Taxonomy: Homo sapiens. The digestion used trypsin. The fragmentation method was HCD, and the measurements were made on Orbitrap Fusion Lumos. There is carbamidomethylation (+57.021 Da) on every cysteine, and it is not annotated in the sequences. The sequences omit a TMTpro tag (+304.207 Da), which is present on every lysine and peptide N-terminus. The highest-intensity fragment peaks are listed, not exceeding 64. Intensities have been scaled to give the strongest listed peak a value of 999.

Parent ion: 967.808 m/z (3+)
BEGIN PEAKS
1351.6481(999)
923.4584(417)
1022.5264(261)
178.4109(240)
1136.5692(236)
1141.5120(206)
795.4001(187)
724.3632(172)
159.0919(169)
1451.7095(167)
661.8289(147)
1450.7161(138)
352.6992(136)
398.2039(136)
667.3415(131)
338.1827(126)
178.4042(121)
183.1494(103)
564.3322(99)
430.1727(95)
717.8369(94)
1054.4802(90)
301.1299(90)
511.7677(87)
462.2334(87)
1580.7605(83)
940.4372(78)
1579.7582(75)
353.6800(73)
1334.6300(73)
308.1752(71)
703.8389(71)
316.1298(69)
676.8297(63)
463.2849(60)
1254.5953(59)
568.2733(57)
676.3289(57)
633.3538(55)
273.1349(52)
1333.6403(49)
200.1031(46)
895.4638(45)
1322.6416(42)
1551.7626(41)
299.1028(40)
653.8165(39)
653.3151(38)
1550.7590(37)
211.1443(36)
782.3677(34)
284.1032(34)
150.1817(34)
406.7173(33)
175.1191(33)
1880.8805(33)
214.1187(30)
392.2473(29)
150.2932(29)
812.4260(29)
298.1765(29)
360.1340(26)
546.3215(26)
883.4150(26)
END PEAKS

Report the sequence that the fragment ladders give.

For the precursor at m/z 967.808 in charge state 3+, the neutral mass is 2900.402 Da.

y series, C-terminal residue first, counted from water plus a proton (19.018):
y1 175.1191: +156.1013 = R
y2 338.1827: +163.0636 = Y
y4 568.2733: +230.0906 = possibly E + T, or M + V (order not shown)
y5 667.3415: +99.0682 = V
y6 782.3677: +115.0262 = D
y7 883.4150: +101.0473 = T
y8 940.4372: +57.0222 = G
y9 1054.4802: +114.0430 = N
y10 1141.5120: +87.0318 = S
y11 1254.5953: +113.0833 = L/I
y12 1351.6481: +97.0528 = P
y13 1450.7161: +99.0680 = V
y14 1579.7582: +129.0421 = E
Subtracting the last y ion from MH+: 1321.65 = a gap (residues unknown)

Reading the b ions from the N-terminus, with a proton (1.007) as the start:
b1 392.2473: +391.2400 = S with the terminal +304.21
b2 463.2849: +71.0376 = A
b3 564.3322: +101.0473 = T
b4 724.3632: +160.0310 = C(+57.02)
b5 795.4001: +71.0369 = A
b6 923.4584: +128.0583 = Q
b7 1022.5264: +99.0680 = V
b8 1136.5692: +114.0428 = N
b9 1322.6416: +186.0724 = W
b11 1550.7590: +228.1174 = possibly D + L/I, or E + V (order not shown)

These singly charged ions give only part of the sequence: SATCAQVNWEVPLSNGTDV[230.0906]YR. L stands for leucine or isoleucine, which have the same mass.

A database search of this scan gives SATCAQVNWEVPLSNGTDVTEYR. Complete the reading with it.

- TE: calculated 230.090, observed 230.0906
The peptide's calculated mass is 2900.394 Da.

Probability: 99%
Fragment annotation: [(175.1191, "y1 +R"), (338.1827, "y2 +Y"), (568.2733, "y4 +TE"), (667.3415, "y5 +V"), (782.3677, "y6 +D"), (883.4150, "y7 +T"), (940.4372, "y8 +G"), (1054.4802, "y9 +N"), (1141.5120, "y10 +S"), (1254.5953, "y11 +L"), (1351.6481, "y12 +P"), (676.3289, "y12++"), (1450.7161, "y13 +V"), (1579.7582, "y14 +E"), (392.2473, "b1 +S"), (463.2849, "b2 +A"), (564.3322, "b3 +T"), (724.3632, "b4 +C"), (795.4001, "b5 +A"), (923.4584, "b6 +Q"), (1022.5264, "b7 +V"), (1136.5692, "b8 +N"), (1322.6416, "b9 +W"), (1550.7590, "b11 +EV"), (1333.6403, "y12-H2O"), (1334.6300, "y12-NH3"), (546.3215, "b3-H2O"), (895.4638, "a6"), (183.1494, "PL-CO internal"), (200.1031, "AQ internal"), (211.1443, "PL internal"), (214.1187, "VN internal"), (273.1349, "NW-CO internal"), (298.1765, "PLS internal"), (301.1299, "NW internal"), (316.1298, "WE internal"), (360.1340, "CAQ internal"), (430.1727, "NWE internal"), (159.0919, "imm W"), (676.8297, "y12++ 13C"), (1451.7095, "y13 13C"), (1551.7626, "b11 13C"), (1580.7605, "y14 13C")]